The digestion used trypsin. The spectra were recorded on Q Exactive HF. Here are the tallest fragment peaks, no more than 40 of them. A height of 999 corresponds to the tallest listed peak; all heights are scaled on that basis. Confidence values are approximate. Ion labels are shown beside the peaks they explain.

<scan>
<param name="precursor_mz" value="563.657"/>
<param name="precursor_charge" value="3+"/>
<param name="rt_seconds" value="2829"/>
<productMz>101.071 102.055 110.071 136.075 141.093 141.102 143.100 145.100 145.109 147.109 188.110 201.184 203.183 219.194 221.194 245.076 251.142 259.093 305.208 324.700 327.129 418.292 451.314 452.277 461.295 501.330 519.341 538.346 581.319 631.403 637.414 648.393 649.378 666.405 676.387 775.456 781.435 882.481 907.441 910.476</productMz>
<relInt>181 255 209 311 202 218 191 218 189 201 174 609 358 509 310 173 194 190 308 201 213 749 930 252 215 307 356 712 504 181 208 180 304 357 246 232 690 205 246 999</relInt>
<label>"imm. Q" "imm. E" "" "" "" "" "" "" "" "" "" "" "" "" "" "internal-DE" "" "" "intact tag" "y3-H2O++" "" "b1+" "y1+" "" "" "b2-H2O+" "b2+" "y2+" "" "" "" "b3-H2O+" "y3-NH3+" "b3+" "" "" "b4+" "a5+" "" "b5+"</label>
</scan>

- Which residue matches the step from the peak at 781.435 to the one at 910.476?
  The gap comes to 129.041. The residue that fits is glutamate (E), residue mass 129.043.

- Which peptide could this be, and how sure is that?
  1. (itraq8)-LTFDEIQSK(itraq8) [very high, 99%]